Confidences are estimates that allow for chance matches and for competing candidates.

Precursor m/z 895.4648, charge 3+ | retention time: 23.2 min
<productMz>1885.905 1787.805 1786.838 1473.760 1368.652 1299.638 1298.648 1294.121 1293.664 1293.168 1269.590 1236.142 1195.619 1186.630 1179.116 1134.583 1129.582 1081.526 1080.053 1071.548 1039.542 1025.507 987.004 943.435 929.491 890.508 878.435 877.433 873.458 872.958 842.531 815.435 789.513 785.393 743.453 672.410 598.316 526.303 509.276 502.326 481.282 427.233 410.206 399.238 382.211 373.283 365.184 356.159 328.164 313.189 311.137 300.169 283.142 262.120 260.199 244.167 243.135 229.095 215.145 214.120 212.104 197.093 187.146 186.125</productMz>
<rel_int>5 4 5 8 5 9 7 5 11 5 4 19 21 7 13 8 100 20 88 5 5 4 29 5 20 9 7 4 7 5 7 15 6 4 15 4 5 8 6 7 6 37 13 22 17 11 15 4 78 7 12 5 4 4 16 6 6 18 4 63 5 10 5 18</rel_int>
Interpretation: VNNVVWDLDRPLEEDC(pam)TLELLK
Posterior probability: 70%
Alternatives: another sequence or form, 30%
Ion assignments: 186.13 a2; 187.15 y3^2+; 197.09 b2-NH3; 214.12 b2; 229.10 int NN; 243.14 int LE; 260.20 y2; 300.17 a3; 311.14 b3-NH3; 313.19 int NVV; 328.16 b3; 373.28 y3; 399.24 a4; 410.21 b4-NH3; 427.23 b4; 502.33 y4; 509.28 b5-NH3; 526.30 b5; 815.44 y13^2+; 872.96 y14^2+; 873.46 y14^2+ 13C; 890.51 y7; 929.49 y15^2+; 987.00 y16^2+; 1080.05 y17^2+; 1129.58 y18^2+; 1134.58 y9; 1179.12 y19^2+; 1236.14 y20^2+; 1293.17 y21^2+; 1293.66 y21^2+ 13C; 1473.76 y12

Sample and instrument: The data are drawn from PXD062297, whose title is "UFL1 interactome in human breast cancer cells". Source species: Homo sapiens. Anti-Flag magnetic bead immunoprecipitation from NETN lysates, SDS-PAGE, Coomassie-stained lanes excised, in-gel trypsin digestion, peptides in 0.5% formic acid; nanoLC (EASY-nLC 1000) on Q Exactive Plus. Conditions of this sample: strain: MDA-MB-231; material: cells; genotype: stable expression of Flag-UFL1; treatment: MG132; anti-Flag pull-down of Flag-UFL1; time: 6 h MG132; extract: anti-Flag immunoprecipitate, in-gel tryptic digest. Digest: trypsin. The peptide ions were fragmented by HCD.